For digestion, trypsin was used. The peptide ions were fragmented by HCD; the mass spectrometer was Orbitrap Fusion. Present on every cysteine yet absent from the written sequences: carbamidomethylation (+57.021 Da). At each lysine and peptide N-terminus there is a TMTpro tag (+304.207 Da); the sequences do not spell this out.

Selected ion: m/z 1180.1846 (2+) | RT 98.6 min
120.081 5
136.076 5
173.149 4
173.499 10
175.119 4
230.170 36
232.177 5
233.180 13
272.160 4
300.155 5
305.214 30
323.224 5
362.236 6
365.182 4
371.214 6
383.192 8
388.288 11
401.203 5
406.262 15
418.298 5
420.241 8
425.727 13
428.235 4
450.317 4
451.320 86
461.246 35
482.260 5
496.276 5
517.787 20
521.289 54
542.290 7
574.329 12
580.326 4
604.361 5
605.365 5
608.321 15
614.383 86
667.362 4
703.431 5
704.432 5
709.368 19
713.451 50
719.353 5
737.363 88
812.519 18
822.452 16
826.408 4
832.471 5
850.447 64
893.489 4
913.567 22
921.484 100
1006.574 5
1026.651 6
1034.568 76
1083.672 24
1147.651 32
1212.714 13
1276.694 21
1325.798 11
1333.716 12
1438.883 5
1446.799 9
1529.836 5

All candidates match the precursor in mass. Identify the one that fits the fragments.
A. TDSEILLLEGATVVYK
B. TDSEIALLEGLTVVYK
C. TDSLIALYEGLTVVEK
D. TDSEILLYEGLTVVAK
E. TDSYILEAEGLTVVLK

Which one? B, TDSEIALLEGLTVVYK.

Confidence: high
Ion assignments: {"451.320": "y1", "614.383": "y2", "713.451": "y3", "812.519": "y4", "913.567": "y5", "1026.651": "y6", "1083.672": "y7", "1212.714": "y8", "1325.798": "y9", "1438.883": "y10", "406.262": "b1", "521.289": "b2", "608.321": "b3", "737.363": "b4", "850.447": "b5", "921.484": "b6", "1034.568": "b7", "1147.651": "b8", "1276.694": "b9", "1333.716": "b10", "1446.799": "b11", "719.353": "b4-H2O", "1529.836": "b12-H2O", "580.326": "a3", "709.368": "a4", "822.452": "a5", "893.489": "a6", "1006.574": "a7", "272.160": "internal-GLT", "300.155": "internal-LEG", "401.203": "internal-SEIA", "136.076": "imm Y", "305.214": "intact tag"}